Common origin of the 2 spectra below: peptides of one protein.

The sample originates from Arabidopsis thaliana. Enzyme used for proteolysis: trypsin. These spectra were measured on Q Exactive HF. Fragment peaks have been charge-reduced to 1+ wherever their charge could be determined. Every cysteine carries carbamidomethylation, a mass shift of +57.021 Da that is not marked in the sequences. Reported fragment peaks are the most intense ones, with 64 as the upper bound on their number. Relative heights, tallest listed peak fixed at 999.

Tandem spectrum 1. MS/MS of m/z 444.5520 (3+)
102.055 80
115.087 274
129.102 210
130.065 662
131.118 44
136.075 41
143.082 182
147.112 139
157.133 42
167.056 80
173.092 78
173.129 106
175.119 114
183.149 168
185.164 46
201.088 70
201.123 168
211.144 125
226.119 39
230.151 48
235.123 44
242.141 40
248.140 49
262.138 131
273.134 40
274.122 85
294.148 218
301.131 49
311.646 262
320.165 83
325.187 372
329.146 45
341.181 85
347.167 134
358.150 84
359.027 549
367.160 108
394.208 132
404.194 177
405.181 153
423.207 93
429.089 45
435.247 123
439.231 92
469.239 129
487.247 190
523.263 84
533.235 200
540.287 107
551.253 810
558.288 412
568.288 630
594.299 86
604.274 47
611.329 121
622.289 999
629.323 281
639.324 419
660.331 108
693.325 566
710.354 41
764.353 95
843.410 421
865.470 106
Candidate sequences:
1) PLNWGAAAEQM[Oxidation]K | very high, 99%
Peak assignments: 622.289 is y5 | 551.253 is y4 | 568.288 is b5 | 693.325 is y6 | 639.324 is b6 | 558.288 is y5-CH4SO | 325.187 is b3 | 629.323 is y6-CH4SO | 115.087 is int(AA-CO) | 311.646 is y5^2 | 294.148 is y2 | 129.102 is y1-H2O | 533.235 is y4-H2O | 487.247 is y4-CH4SO | 143.082 is int(AA) | 404.194 is y3-H2O | 183.149 is a2 | 405.181 is y3-NH3 | 147.112 is y1 | 347.167 is y6^2 | 211.144 is b2 | 611.329 is a6 | 764.353 is y7 | 358.150 is int(NWG) | 102.055 is imm(E) | 173.092 is int(AE-CO) | 201.088 is int(AE) | 301.131 is int(NW) | 230.151 is y2-CH4SO | 604.274 is y5-H2O | 329.146 is int(AEQ) | 710.354 is b7 | 273.134 is int(NW-CO)

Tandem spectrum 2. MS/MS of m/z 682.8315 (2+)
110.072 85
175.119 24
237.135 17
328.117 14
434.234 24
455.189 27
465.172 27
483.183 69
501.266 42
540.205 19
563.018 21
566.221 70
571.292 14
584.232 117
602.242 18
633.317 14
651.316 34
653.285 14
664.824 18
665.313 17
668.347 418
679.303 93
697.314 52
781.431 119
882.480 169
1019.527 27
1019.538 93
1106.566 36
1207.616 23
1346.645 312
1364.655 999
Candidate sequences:
1) [Formyl]-ETSHTLPHSATR | high, 85%
2) other | very low, 15%
Peak assignments: 1364.655 is parent | 668.347 is y6 | 882.480 is y8 | 781.431 is y7 | 584.232 is b5 | 679.303 is b6-H2O | 1019.538 is y9 | 110.072 is imm(H) | 566.221 is b5-H2O | 483.183 is b4 | 697.314 is b6 | 501.266 is y9-H2O^2 | 1106.566 is y10 | 651.316 is y6-NH3 | 455.189 is a4 | 465.172 is b4-H2O | 175.119 is y1 | 434.234 is y4 | 1207.616 is y11 | 571.292 is y5 | 328.117 is b3-H2O

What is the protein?
Phenylalanine ammonia-lyase 1 (PAL1, P35510).

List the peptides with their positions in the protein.
PLNWGAAAEQMK (35-46), ETSHTLPHSATR (155-166).

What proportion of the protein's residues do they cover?
24 of 725 residues, which is 3%.